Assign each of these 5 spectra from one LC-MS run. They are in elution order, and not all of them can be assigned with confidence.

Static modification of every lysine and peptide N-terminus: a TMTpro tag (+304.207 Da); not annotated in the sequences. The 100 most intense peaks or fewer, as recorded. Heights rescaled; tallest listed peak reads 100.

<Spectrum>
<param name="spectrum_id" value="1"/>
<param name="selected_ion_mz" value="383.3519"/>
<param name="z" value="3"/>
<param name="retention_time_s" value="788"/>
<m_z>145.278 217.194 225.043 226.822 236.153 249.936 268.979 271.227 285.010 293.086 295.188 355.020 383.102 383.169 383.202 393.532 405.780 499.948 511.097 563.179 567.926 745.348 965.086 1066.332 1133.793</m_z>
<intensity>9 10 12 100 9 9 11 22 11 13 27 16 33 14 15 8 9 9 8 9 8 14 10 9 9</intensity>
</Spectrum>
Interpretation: not identified

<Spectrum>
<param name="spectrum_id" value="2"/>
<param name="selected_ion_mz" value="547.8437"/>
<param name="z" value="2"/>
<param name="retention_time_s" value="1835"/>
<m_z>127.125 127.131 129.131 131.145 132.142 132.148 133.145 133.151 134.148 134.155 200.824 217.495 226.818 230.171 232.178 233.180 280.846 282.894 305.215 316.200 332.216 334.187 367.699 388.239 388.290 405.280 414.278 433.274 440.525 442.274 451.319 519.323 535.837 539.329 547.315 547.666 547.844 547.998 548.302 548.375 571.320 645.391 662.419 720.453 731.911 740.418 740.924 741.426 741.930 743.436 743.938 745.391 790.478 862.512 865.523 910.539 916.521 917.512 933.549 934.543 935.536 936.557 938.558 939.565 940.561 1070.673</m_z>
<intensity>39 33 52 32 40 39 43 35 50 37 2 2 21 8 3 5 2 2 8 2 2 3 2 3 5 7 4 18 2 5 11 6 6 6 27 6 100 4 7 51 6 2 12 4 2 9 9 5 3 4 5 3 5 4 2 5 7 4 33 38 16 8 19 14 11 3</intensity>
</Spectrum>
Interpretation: none found

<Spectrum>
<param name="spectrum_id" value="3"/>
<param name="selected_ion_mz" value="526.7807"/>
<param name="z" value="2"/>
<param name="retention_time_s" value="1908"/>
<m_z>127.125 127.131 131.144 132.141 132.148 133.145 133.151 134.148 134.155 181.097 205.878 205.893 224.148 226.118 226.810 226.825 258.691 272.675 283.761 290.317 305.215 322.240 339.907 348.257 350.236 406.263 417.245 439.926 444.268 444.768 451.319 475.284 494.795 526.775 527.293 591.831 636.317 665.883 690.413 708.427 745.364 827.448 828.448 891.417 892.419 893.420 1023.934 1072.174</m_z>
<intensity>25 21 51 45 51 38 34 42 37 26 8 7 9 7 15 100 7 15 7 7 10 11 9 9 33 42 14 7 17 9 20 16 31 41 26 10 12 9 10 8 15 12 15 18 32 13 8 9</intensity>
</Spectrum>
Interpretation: unidentified

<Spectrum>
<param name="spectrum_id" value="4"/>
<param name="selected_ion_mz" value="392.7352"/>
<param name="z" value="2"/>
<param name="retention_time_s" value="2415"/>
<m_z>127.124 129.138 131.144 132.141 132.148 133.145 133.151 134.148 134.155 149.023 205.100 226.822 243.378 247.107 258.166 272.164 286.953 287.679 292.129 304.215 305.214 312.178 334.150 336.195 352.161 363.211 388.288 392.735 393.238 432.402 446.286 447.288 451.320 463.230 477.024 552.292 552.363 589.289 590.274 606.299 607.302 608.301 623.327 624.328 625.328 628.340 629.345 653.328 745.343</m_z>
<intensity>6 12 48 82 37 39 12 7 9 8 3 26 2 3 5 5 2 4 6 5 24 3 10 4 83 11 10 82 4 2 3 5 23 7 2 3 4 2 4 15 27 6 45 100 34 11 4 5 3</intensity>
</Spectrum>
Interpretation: no peptide assigned

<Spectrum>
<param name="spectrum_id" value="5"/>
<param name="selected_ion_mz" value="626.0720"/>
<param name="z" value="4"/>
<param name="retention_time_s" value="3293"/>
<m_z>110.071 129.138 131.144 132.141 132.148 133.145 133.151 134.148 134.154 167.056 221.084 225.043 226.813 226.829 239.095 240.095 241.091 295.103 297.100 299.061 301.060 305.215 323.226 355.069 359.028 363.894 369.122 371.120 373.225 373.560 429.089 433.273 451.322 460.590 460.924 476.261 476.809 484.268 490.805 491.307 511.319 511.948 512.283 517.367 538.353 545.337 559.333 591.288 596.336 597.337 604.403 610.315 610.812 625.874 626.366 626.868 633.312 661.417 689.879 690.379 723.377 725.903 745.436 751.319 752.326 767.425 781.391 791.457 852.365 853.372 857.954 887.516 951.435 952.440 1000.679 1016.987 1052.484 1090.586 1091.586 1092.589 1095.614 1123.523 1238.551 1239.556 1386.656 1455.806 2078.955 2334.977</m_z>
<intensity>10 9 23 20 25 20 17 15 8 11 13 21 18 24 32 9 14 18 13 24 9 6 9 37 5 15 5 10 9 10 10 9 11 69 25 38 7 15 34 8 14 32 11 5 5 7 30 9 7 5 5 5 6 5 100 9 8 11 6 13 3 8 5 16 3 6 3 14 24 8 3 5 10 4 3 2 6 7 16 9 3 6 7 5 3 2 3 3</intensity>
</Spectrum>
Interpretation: not identified

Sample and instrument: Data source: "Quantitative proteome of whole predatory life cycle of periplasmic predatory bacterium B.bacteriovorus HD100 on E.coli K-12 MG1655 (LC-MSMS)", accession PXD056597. Sample species: Bdellovibrio bacteriovorus HD100. Sample details: strain: HD100 and K-12 MG1655; material: cell pellet; genotype: wild type; medium: Ca/HEPES buffer. Proteolysis: trypsin. What were the spectra measured on? Orbitrap Fusion Lumos.